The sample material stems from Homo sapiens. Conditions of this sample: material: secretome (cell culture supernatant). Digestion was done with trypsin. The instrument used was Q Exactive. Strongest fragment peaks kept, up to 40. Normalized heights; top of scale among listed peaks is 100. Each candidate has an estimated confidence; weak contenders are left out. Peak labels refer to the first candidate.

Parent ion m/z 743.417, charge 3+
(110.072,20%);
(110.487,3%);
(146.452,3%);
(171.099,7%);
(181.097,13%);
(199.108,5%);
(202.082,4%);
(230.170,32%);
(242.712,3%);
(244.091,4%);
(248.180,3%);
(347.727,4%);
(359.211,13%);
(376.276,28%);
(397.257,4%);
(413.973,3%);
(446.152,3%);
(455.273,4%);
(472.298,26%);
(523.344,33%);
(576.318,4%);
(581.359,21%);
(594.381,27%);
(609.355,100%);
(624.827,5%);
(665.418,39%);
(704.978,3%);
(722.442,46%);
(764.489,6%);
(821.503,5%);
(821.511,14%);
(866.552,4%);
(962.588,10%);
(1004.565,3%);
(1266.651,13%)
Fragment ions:
ion	m/z
y1+ +K[+229.1629]	376.276
y2+ +F	523.344
y3+ +A	594.381
y4+ +A	665.418
y5+ +V	764.489
y7+ +PT	962.588
b1+ +[+229.1629]-E	359.211
b2+ +I	472.298
b3+ +H	609.355
b4+ +L	722.442
b5+ +V	821.511
b8++ +SNE	576.318
b9+ +D	1266.651
b7-H2O+	1004.565
b9-H2O++	624.827
a3+	581.359
internal PT-H2O	181.097
internal PT	199.108
internal SN	202.082
internal NE	244.091
internal SNED	446.152
imm. H	110.072
whole tag	230.170
Call: [+229.1629]-EIHLVSNEDPTVAAFK[+229.1629] 0.99
Modifications: a TMT 6/10/11-plex tag on the N-terminus and a TMT 6/10/11-plex tag on K16
Elemental formula: C95[13C]8H164N22[15N]2O30
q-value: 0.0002
Organism: Homo sapiens
Residues the ladder does not order: S6-E8, P10-T11